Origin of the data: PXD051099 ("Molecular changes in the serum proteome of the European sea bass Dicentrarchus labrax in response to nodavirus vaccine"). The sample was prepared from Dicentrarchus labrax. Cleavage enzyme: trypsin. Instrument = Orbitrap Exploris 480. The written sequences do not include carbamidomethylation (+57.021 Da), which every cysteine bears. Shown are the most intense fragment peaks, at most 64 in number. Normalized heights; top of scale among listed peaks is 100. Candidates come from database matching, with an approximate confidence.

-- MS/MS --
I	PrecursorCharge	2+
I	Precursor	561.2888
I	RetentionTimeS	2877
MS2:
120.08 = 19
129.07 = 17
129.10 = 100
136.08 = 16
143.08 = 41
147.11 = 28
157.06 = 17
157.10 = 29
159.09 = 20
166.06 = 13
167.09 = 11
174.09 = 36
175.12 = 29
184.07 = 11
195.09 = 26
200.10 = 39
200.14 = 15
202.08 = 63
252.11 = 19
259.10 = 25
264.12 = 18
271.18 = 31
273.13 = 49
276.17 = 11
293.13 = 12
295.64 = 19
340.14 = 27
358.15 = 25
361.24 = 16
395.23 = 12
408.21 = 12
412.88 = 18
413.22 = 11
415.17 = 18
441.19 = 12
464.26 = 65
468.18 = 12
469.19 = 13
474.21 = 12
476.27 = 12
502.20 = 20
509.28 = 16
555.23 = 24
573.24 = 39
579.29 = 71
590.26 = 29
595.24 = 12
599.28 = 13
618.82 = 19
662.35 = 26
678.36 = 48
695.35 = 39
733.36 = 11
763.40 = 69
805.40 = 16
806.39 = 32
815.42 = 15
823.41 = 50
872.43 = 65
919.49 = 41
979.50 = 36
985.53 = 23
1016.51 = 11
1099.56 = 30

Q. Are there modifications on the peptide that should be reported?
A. The answer is no.

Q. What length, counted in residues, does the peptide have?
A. Length: 10 residues.

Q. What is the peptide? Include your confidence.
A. AAGVQWNTFK
Est. probability: 99%

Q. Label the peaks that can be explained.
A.
imm F: 120.08
y1-18: 129.10
b2: 143.08
y1: 147.11
imm W: 159.09
b3: 200.10
y2-18: 276.17
y3: 395.23
y4: 509.28
y5: 695.35
y6-18: 805.40
y6-17: 806.39
y6: 823.41
y8: 979.50
Further peaks fit a co-eluting peptide: NSGVTWDTLK [z=2] - b2 202.08, b3 259.10, y3 361.24, y4 476.27, y5 662.35, y6 763.40, y8 919.49